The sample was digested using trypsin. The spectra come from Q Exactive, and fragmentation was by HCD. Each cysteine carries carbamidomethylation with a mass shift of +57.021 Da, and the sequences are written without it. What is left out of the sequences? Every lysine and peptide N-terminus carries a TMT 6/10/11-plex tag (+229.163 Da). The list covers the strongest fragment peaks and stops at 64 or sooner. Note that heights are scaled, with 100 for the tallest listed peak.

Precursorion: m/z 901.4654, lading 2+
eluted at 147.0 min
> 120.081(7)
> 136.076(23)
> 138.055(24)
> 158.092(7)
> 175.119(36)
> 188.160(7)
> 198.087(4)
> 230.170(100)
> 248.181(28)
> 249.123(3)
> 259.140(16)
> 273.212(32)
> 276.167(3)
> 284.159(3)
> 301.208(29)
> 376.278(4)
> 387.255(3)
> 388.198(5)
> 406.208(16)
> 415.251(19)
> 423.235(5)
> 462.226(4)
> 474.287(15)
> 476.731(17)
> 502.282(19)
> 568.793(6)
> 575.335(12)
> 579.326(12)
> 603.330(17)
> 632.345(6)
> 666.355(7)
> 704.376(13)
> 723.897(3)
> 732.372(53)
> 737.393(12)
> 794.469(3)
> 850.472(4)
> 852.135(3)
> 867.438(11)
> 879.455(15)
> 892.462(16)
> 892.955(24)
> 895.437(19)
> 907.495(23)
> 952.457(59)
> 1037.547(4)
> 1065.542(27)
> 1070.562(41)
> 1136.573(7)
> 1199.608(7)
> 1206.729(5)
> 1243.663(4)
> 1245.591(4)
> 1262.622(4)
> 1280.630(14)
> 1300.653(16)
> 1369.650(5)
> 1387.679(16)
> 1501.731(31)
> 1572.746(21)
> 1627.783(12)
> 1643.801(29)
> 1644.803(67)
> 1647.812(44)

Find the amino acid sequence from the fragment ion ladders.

The precursor appears at m/z 901.4654 with charge 2+; its neutral mass is 1800.916 Da.

y-ion ladder, read starting at the C-terminus, from H2O plus a proton (19.018):
y1 175.119: +156.101 = R
y2 276.167: +101.048 = T
y3 423.235: +147.068 = F
y? 579.326: +156.091 = a gap that fits R, or G + V (order open)
y? 666.355: +87.029 = S
y? 737.393: +71.038 = A
y? 850.472: +113.079 = L/I
y? 907.495: +57.023 = G
y? 1070.562: +163.067 = Y
y? 1199.608: +129.046 = E
y? 1300.653: +101.045 = T
y? 1387.679: +87.026 = S
y? 1501.731: +114.052 = N
End of the y ladder to MH+: 300.19 = A with the terminal +229.16

b ladder, starting at 1.007 for a proton, read from the N-terminus:
b1 301.208: +300.201 = A with the terminal +229.16
b2 415.251: +114.043 = N
b3 502.282: +87.031 = S
b4 603.330: +101.048 = T
b5 732.372: +129.042 = E
b6 895.437: +163.065 = Y
b7 952.457: +57.020 = G
b8 1065.542: +113.085 = L/I
b9 1136.573: +71.031 = A
b11 1280.630: +144.057 = a gap that fits G + S (order open)

From b 1280.630, y 579.326 and the neutral mass: 57.03 = G
From b 1280.630, y 423.235 and the neutral mass: 99.07 = V

The spectrum matches ANSTEYGLASGVFTR, whose calculated mass is 1800.921 Da. Telling L from I takes more than these masses.

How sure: firm, 99%
Marked peaks: {"120.08": "F immonium", "136.08": "Y immonium", "158.09": "y1-NH3", "175.12": "y1", "230.17": "whole tag", "249.12": "internal FT", "259.14": "y2-NH3", "273.21": "a1", "276.17": "y2", "301.21": "b1", "387.26": "a2", "406.21": "y3-NH3", "415.25": "b2", "423.24": "y3", "474.29": "a3", "502.28": "b3", "575.34": "a4", "579.33": "y5", "603.33": "b4", "666.36": "y6", "704.38": "a5", "732.37": "b5", "737.39": "y7", "850.47": "y8", "867.44": "a6", "892.46": "precursor-H2O++", "892.96": "precursor-NH3++", "895.44": "b6", "907.50": "y9", "952.46": "b7", "1037.55": "a8", "1065.54": "b8", "1070.56": "y10", "1136.57": "b9", "1199.61": "y11", "1262.62": "b11-H2O", "1280.63": "b11", "1300.65": "y12", "1387.68": "y13", "1501.73": "y14"}